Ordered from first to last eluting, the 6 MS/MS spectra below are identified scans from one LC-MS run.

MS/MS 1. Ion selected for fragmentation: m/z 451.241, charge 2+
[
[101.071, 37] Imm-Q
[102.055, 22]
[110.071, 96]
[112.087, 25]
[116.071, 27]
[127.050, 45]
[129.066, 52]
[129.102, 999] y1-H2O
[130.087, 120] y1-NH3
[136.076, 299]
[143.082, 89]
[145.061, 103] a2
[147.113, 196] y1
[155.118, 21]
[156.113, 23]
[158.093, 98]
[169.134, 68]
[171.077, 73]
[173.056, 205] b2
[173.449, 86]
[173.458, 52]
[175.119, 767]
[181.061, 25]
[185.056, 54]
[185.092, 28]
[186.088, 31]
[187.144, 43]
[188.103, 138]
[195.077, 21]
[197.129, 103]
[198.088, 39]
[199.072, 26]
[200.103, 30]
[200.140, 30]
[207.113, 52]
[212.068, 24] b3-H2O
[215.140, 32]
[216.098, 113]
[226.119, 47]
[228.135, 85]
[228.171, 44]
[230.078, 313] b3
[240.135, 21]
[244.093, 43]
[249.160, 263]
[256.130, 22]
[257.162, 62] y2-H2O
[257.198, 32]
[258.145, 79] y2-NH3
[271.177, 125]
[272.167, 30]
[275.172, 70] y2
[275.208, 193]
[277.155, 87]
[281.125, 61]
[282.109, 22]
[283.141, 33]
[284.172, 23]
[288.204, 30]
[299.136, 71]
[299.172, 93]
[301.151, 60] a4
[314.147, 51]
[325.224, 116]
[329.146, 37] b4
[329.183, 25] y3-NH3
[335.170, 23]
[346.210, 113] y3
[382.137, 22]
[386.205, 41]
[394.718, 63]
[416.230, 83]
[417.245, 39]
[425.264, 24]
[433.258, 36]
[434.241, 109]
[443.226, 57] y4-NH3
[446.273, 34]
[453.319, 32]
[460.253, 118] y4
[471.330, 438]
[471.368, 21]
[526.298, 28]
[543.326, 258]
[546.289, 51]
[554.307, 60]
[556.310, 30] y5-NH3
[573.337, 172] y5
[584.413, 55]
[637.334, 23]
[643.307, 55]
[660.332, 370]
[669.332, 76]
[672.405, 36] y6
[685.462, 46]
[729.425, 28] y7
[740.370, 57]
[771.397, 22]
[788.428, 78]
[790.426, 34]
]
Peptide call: DGGVINAQK, probability 99%
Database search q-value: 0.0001
Neutral mass: 900.467 Da

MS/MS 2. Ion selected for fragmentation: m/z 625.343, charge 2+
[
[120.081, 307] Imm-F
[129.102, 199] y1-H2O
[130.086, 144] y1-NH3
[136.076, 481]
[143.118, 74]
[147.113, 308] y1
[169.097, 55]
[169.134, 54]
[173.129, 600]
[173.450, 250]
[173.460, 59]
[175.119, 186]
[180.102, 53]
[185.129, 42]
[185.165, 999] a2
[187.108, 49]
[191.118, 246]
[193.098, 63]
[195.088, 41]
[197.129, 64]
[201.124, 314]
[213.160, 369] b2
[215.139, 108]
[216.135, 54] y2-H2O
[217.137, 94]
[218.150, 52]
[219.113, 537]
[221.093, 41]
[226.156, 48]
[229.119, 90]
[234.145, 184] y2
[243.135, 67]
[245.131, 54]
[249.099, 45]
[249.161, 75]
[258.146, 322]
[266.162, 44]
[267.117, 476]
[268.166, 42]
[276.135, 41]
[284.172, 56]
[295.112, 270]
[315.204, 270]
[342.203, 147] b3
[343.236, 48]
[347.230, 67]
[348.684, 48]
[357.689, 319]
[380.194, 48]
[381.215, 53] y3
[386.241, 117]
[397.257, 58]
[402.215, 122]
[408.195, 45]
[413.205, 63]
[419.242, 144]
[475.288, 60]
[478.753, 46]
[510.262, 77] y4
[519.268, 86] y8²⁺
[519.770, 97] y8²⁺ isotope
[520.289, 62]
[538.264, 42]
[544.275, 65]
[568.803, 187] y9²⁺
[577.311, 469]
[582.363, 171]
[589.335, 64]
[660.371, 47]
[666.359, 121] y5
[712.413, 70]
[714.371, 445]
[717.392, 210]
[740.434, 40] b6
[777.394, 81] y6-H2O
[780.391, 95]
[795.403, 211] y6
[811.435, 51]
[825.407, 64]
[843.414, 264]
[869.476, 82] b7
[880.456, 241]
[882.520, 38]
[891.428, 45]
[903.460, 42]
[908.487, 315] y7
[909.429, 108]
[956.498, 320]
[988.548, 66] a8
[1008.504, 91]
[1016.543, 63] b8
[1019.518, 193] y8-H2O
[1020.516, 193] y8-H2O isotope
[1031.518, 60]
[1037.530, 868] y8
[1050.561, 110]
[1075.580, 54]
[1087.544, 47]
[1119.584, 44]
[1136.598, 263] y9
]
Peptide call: IVEIEREFSK, probability 99%
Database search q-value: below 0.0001
Neutral mass: 1248.671 Da
Probably co-isolated: YMLEHGTPFR, 2+, precursor 625.80. Ions: y1 = 175.119; b2 = 295.112; b3 = 408.195; y3 = 419.242; y4 = 520.289; y5 = 577.311; y6 = 714.371; y7 = 843.414; y8 = 956.498; y9 = 1087.544

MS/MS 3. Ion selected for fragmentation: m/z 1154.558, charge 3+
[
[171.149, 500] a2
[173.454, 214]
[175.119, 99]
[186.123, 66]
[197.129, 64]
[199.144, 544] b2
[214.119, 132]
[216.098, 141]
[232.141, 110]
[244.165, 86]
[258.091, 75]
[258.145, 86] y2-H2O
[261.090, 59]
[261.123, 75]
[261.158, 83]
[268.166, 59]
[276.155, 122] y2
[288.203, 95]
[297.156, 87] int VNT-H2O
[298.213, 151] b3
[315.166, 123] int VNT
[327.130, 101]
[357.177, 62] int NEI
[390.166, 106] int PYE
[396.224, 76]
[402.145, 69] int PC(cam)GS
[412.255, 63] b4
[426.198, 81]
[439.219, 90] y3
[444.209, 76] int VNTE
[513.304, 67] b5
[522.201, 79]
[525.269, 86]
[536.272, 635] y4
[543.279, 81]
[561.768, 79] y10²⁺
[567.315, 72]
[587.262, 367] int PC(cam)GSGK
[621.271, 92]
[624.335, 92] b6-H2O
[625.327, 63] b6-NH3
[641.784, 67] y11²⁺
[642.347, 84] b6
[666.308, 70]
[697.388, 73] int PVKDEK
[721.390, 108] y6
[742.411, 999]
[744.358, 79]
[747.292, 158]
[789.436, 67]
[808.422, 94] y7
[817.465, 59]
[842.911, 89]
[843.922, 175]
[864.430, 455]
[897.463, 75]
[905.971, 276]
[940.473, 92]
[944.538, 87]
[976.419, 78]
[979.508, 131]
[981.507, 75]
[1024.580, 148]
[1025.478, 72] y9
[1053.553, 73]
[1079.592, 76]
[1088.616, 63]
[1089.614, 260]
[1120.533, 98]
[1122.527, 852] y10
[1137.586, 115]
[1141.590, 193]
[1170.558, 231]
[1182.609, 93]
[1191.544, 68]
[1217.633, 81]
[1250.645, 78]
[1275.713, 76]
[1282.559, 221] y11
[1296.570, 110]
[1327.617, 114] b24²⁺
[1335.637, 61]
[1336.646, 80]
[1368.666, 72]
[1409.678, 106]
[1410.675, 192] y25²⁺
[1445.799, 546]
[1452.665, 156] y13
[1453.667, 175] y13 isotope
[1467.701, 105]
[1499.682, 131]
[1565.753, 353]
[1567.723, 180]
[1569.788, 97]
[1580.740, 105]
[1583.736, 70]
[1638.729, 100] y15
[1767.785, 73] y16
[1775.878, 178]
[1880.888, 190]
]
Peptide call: VVVNTEPVKDEKNEIEADGLC(cam)PC(cam)GSGKPYEK, probability 99%
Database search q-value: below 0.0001
Neutral mass: 3460.652 Da

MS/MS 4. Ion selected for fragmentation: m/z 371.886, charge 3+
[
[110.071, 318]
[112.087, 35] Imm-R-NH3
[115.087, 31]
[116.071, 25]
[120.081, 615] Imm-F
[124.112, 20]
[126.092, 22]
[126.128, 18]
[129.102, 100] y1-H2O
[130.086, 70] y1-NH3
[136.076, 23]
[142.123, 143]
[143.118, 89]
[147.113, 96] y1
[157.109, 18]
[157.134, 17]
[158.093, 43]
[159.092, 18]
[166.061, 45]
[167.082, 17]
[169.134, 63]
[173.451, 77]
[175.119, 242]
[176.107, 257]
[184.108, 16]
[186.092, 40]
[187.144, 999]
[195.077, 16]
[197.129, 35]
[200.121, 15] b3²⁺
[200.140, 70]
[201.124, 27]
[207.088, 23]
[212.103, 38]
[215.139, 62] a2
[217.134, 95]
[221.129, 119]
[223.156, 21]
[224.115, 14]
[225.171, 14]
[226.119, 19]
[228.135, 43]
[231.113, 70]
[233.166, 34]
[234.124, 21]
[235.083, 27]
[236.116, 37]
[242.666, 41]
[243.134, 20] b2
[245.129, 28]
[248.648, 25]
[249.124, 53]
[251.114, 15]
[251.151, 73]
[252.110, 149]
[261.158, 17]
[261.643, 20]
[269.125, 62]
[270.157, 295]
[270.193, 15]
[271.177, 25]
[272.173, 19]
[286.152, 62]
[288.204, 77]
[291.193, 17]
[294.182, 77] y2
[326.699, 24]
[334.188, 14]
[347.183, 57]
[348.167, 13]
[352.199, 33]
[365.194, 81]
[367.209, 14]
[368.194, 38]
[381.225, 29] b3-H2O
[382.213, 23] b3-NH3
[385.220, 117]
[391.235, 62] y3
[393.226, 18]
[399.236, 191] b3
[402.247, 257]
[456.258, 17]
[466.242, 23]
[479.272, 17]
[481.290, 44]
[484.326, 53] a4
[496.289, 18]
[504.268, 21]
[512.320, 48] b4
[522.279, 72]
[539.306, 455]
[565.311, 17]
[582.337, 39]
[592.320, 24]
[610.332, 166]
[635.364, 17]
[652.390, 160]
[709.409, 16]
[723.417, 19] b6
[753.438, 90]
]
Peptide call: LERIPNPFK, probability 99%
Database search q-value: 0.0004
Neutral mass: 1112.636 Da
Probably co-isolated: TIFTIHNLR, 3+, precursor 372.22. Ions: y1 = 175.119; y2 = 288.204; y3 = 402.247; y4 = 539.306; y5 = 652.390; y6 = 753.438

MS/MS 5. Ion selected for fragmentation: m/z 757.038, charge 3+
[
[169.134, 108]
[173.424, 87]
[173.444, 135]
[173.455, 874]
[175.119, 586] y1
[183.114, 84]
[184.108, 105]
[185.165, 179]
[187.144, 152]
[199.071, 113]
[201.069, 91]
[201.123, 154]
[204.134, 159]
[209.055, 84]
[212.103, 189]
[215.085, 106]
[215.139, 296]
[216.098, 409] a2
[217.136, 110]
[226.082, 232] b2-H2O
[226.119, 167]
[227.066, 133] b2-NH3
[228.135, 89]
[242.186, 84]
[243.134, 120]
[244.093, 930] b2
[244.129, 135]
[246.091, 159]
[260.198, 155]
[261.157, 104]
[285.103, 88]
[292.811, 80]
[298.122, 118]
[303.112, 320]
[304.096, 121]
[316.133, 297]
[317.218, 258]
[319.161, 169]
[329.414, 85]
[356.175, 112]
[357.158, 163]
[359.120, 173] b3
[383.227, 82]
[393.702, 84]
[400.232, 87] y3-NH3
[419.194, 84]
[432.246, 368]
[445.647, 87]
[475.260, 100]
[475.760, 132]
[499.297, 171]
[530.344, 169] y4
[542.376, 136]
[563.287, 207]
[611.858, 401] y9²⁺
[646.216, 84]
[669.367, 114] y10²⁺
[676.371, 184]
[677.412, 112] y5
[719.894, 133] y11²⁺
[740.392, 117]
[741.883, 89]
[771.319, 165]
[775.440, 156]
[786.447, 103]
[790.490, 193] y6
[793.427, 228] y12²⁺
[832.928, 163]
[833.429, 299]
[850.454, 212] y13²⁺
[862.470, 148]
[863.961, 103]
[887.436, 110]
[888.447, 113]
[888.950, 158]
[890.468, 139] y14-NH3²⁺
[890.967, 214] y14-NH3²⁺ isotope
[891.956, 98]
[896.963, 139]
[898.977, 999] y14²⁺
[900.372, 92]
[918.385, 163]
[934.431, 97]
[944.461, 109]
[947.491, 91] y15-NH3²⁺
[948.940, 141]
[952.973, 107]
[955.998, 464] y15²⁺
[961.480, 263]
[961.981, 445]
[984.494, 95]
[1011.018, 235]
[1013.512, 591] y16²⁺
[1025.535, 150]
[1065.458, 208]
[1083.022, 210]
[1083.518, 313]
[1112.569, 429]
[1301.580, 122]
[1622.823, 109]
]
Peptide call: NEDNPNFTDRFELFINKR, probability 99%
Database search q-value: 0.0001
Neutral mass: 2268.092 Da

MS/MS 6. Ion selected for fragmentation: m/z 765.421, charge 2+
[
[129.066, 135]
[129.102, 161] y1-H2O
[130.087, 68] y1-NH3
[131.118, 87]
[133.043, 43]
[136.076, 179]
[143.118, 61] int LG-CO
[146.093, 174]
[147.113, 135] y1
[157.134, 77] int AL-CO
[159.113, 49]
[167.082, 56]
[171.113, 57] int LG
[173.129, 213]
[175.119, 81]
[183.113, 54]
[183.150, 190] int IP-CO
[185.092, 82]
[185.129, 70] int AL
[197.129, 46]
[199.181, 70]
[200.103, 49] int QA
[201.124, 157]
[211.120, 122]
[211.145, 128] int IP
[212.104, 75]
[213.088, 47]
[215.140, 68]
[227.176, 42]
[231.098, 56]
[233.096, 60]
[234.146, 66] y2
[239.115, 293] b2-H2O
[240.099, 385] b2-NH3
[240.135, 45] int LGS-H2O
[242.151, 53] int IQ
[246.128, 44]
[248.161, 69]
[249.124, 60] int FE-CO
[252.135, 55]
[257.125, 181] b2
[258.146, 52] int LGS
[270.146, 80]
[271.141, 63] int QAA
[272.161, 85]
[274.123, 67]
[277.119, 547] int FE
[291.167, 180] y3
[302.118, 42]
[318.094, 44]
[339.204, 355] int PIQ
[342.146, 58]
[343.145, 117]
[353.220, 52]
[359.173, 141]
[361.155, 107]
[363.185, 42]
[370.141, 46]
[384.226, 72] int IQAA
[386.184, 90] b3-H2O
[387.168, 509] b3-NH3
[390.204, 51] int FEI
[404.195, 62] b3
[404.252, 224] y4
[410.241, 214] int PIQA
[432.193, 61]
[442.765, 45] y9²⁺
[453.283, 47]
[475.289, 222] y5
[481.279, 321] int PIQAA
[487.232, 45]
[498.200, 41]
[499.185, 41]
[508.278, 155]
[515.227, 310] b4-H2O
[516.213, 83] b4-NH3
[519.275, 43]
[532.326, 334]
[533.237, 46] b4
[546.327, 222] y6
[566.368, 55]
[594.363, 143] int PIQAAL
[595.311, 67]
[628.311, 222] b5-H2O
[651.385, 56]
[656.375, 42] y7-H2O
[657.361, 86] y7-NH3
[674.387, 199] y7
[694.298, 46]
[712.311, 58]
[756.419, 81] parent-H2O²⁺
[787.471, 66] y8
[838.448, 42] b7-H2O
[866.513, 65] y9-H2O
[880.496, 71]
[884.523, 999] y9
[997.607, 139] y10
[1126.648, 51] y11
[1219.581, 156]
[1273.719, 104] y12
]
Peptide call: QQFEIPIQAALGSK, probability 99%
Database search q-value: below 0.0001
Neutral mass: 1528.827 Da

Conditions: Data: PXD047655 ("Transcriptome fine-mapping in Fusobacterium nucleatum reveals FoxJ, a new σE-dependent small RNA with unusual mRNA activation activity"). Biological source: Fusobacterium nucleatum subsp. nucleatum ATCC 23726. Conditions of this sample: strain: ATCC 23726; material: cells; genome: NZ_CP028109.1. Digestion of the proteins employed trypsin. Spectra from Orbitrap Fusion, fragmentation method HCD.